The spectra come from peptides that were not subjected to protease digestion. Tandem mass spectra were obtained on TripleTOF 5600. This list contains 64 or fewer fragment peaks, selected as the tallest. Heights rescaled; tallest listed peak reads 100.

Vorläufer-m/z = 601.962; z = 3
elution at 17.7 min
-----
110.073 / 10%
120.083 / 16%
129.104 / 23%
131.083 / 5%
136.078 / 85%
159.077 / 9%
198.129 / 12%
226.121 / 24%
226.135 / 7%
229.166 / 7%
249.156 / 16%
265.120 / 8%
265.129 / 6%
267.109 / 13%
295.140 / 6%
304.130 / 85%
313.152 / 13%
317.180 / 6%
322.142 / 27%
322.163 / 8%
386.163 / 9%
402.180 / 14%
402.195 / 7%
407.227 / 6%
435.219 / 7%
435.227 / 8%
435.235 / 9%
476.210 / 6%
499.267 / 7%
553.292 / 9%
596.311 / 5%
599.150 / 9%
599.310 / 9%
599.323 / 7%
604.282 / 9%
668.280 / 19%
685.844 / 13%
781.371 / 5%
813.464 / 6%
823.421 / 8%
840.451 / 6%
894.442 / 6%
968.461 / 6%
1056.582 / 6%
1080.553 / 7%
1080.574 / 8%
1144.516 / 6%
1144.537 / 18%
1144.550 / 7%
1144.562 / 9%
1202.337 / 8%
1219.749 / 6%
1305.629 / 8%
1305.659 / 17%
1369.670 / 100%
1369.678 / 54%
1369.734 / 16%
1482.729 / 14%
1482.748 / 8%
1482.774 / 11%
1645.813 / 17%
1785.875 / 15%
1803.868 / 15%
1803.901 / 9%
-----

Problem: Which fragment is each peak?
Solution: 265.120 = y2 +M(+15.99)V, 402.180 = y3 +H, 668.280 = y5 +HE, 781.371 = y6 +I, 894.442 = y7 +L, 1144.550 = y9 +SY, 1369.670 = y11 +PQ, 1482.748 = y12 +L, 1645.813 = y13 +Y, 823.421 = y13++, 159.077 = b2 +GT, 322.142 = b3 +Y, 435.227 = b4 +L, 1080.553 = y9-CH4SO, 1305.659 = y11-CH4SO, 304.130 = b3-H2O, 131.083 = a2, 226.121 = int. PQ, 267.109 = int. HE, 295.140 = int. PQS-H2O, 313.152 = int. PQS, 110.073 = imm(H), 136.078 = imm(Y)

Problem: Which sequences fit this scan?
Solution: GTYLPQSYLIHEHM(+15.99)V 99%